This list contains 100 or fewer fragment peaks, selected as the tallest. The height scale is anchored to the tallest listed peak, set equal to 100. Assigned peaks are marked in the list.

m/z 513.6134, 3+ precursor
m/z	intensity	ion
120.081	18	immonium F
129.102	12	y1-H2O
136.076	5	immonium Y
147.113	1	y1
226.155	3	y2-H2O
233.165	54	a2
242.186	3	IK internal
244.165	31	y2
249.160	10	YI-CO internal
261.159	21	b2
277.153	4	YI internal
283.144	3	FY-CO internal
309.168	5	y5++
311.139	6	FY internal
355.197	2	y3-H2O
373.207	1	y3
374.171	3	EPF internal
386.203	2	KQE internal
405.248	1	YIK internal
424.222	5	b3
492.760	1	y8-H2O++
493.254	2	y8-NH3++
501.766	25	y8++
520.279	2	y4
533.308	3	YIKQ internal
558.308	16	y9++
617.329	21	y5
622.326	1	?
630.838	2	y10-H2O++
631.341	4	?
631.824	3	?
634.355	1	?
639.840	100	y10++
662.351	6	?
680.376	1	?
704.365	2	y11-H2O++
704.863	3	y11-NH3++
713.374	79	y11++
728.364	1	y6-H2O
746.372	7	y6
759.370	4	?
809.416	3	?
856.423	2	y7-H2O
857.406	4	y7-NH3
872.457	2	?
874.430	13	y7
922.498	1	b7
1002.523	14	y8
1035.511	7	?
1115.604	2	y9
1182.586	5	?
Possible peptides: {"IFYIKQEPFEPK": "99%"}
PTMs: none
Share of listed intensity explained: 93%
Bond coverage: 11 of 11
Neutral mass: 1537.818 Da

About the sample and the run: Conditions of this sample: run type: standard. Fragmentation type: HCD. Material: synthetic peptides.